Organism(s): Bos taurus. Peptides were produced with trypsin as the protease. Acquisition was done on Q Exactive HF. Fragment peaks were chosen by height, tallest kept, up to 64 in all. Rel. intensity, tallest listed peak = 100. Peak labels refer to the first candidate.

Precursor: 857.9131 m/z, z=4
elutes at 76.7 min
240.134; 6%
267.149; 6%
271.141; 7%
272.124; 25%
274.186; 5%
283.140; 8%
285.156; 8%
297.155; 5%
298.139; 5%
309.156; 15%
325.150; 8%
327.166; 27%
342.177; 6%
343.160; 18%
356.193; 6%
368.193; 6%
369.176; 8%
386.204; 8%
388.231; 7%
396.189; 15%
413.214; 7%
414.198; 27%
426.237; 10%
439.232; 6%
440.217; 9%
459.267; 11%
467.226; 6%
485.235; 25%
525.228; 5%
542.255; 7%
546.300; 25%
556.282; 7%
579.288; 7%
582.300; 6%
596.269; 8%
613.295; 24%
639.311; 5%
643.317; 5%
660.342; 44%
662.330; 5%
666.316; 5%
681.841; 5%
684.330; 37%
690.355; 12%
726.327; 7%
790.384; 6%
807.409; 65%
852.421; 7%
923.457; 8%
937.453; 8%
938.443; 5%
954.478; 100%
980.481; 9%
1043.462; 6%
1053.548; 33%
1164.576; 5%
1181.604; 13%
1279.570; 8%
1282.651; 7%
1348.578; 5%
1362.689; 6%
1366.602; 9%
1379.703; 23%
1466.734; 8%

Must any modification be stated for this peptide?
Yes; oxidation on M16.

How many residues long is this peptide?
34 amino acid residues.

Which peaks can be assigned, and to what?
y2 +VR: 274.186
y3 +N: 388.231
y4 +A: 459.267
y5 +S: 546.300
y6 +N: 660.342
y7 +F: 807.409
y8 +F: 954.478
y9 +V: 1053.548
y10 +Q: 1181.604
y11 +T: 1282.651
y12 +P: 1379.703
y12 2+: 690.355
y13 +S: 1466.734
b3 +AEA: 272.124
b4 +A: 343.160
b5 +A: 414.198
b6 +A: 485.235
b7 +Q: 613.295
b8 +A: 684.330
b10 +PA: 852.421
b11 +A: 923.457
b12 +G: 980.481
y6-NH3: 643.317
y7-NH3: 790.384
y8-NH3: 937.453
y10-NH3: 1164.576
y10-H2O 2+: 582.300
y12-NH3: 1362.689
y12-NH3 2+: 681.841
b4-H2O: 325.150
b5-H2O: 396.189
b6-H2O: 467.226
b7-NH3: 596.269
b8-H2O: 666.316
a5: 386.204
internal-APA: 240.134
internal-AAQ: 271.141
internal-PGQ: 283.140
internal-ANV: 285.156
internal-QAP: 297.155
internal-PTQ-H2O: 309.156
internal-PTQ: 327.166
internal-AAAQ: 342.177
internal-AQAP: 368.193
internal-PTQV: 426.237

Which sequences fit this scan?
AEAAAAQAPAAGPGQM[Oxidation]SFTFASPTQVFFNSANVR
ID confidence: 85%
Runners-up: AEAAAAQAPAAGP[Oxidation]GQMSFTFASPTQVFFNSANVR 15%

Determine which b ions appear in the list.
b3, b4, b5, b6, b7, b8, b10, b11 and b12.